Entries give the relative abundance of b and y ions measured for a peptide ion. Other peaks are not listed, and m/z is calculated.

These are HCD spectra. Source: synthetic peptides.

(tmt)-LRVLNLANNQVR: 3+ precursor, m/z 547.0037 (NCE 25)
175.119	100	y1+
250.181	29	b2++
274.187	11	y2+
299.716	6	b3++
315.670	2	y5++
343.254	3	b1+
351.188	2	y6++
356.258	11	b4++
402.246	9	y3+
407.730	2	y7++
413.279	38	b5++
469.821	48	b6++
505.340	55	b7++
516.289	19	y4+

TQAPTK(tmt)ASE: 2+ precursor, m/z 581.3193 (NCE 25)
230.114	86	b2+
235.092	3	y2+
301.151	69	b3+
428.758	14	b6++
431.248	54	y6++
464.277	17	b7++
466.766	52	y7++
507.793	9	b8++
530.795	4	y8++
663.387	4	y4+
764.435	4	y5+
861.488	100	y6+
932.525	56	y7+

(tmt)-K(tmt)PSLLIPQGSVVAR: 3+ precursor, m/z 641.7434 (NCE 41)
175.119	23	y1+
246.156	5	y2+
294.218	13	b1++
342.744	2	b2++
345.224	4	y3+
386.260	39	b3++
407.233	6	y8++
442.802	86	b4++
444.293	3	y4+
499.344	70	b5++
531.325	4	y5+
555.886	20	b6++
587.428	32	b1+
588.346	24	y6+
716.405	20	y7+
740.469	1	b10++
771.513	6	b3+
813.458	100	y8+
839.537	2	b12++
884.597	19	b4+
926.542	9	y9+
997.681	17	b5+
1039.626	6	y10+
1110.765	6	b6+
1152.710	1	y11+
1239.742	1	y12+
1336.795	14	y13+

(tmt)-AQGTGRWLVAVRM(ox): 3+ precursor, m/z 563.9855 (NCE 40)
166.053	10	y1+
301.207	22	b1+
400.732	55	b6++
421.223	3	y3+
429.266	24	b2+
486.287	18	b3+
492.260	11	y4+
493.772	12	b7++
550.314	43	b8++
587.335	18	b4+
591.328	13	y5+
599.848	62	b9++
635.367	100	b10++
644.357	15	b5+
684.901	45	b11++
704.412	7	y6+
890.492	3	y7+

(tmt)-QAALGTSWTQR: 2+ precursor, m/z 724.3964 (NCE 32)
175.119	67	y1+
303.178	7	y2+
358.229	96	b1+
404.225	9	y3+
429.266	53	b2+
500.303	63	b3+
590.305	8	y4+
613.387	50	b4+
670.409	20	b5+
677.337	10	y5+
771.456	27	b6+
778.384	8	y6+
835.406	54	y7+
858.488	39	b7+
948.490	42	y8+
1019.527	53	y9+
1044.568	13	b8+
1090.564	100	y10+
1145.615	17	b9+
1273.674	27	b10+

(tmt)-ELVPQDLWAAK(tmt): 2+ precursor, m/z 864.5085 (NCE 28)
359.213	13	b1+
376.276	23	y1+
447.313	12	y2+
472.297	32	b2+
518.350	10	y3+
571.365	100	b3+
579.329	5	y8++
628.864	1	y9++
704.429	8	y4+
796.477	2	b5+
817.513	17	y5+
911.504	15	b6+
932.540	2	y6+
1024.588	4	b7+
1157.652	64	y8+
1210.667	3	b8+
1256.720	6	y9+
1281.704	3	b9+
1352.741	5	b10+
1369.804	4	y10+

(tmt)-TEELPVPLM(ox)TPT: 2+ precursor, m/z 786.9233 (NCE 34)
217.118	52	y2+
318.166	12	y3+
331.218	2	b1+
460.260	3	b2+
465.201	1	y4+
589.303	19	b3+
675.338	18	y6+
702.387	46	b4+
799.440	23	b5+
898.508	100	b6+
1108.645	11	b8+
1255.681	5	b9+
1356.728	4	b10+

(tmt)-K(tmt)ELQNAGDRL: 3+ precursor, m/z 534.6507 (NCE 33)
288.203	55	y2+
358.739	45	b2++
415.281	27	b3++
479.310	36	b4++
531.289	9	y5+
536.332	36	b5++
571.850	18	b6++
600.361	9	b7++
645.331	9	y6+
657.875	100	b8++
773.390	9	y7+